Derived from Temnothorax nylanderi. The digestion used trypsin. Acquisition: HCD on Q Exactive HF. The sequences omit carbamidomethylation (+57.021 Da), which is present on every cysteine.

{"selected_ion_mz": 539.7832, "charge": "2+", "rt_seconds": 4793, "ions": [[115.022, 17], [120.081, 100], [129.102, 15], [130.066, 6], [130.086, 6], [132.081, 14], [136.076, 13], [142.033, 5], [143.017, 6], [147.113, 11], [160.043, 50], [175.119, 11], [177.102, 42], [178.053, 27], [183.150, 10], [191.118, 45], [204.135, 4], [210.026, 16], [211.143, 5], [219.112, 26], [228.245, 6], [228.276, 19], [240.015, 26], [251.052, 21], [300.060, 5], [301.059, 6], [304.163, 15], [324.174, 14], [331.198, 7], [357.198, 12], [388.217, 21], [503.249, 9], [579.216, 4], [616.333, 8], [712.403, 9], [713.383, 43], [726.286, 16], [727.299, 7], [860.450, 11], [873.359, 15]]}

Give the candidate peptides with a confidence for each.
AFFPLN(deam)GPSK
Estimated confidence: 0.99

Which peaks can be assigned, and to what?
120.081 (imm F), 129.102 (y1-H2O), 130.086 (y1-NH3), 147.113 (y1), 183.150 (int. PL-CO), 191.118 (a2), 211.143 (int. PL), 219.112 (b2), 331.198 (y3), 357.198 (y7++), 388.217 (y4), 503.249 (y5), 616.333 (y6), 713.383 (y7), 860.450 (y8)